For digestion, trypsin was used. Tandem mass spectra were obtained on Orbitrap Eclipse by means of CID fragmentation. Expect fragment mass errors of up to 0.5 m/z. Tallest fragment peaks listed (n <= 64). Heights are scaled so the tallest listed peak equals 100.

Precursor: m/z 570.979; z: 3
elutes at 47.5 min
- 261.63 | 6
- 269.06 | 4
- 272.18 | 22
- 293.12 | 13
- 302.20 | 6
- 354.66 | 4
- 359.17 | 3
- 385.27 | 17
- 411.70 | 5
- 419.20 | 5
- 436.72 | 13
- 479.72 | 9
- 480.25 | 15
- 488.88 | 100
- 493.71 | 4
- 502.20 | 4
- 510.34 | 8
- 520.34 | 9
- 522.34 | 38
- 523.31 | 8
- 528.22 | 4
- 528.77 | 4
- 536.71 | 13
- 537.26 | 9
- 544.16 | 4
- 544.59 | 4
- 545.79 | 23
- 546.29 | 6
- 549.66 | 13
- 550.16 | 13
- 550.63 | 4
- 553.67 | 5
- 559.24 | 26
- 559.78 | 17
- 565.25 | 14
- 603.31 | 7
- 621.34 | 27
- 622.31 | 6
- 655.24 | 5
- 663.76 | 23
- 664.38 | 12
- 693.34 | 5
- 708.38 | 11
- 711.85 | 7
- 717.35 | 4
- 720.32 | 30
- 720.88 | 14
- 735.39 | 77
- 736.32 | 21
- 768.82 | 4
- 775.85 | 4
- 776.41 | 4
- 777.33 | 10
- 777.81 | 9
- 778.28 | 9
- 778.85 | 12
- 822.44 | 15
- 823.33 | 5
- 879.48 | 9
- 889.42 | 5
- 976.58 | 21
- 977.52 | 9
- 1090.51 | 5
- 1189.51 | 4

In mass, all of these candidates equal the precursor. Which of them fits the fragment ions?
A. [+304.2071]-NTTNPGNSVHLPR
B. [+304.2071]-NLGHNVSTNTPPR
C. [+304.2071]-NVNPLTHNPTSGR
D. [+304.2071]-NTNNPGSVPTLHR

Option: A; peptide: [+304.2071]-NTTNPGNSVHLPR. The matched b and y ions number 22 for A, 8 for B, 2 for C and 3 for D.

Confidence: near certain
Fragment ions:
272.18  y2
385.27  y3
522.34  y4
261.63  y4(2+)
708.38  y6
354.66  y6(2+)
822.44  y7
411.70  y7(2+)
879.48  y8
976.58  y9
488.88  y9(2+)
419.20  b1
520.34  b2
735.39  b4
889.42  b6
1189.51  b9
663.76  b10(2+)
720.32  b11(2+)
768.82  b12(2+)
479.72  y9-H2O(2+)
717.35  b4-H2O
536.71  b8-H2O(2+) or y10-H2O(2+)
545.79  y10(2+) or b8(2+)
621.34  y5 or b3
565.25  p-H2O(3+)
523.31  y4 isotope
736.32  b4 isotope
823.33  y7 isotope
977.52  y9 isotope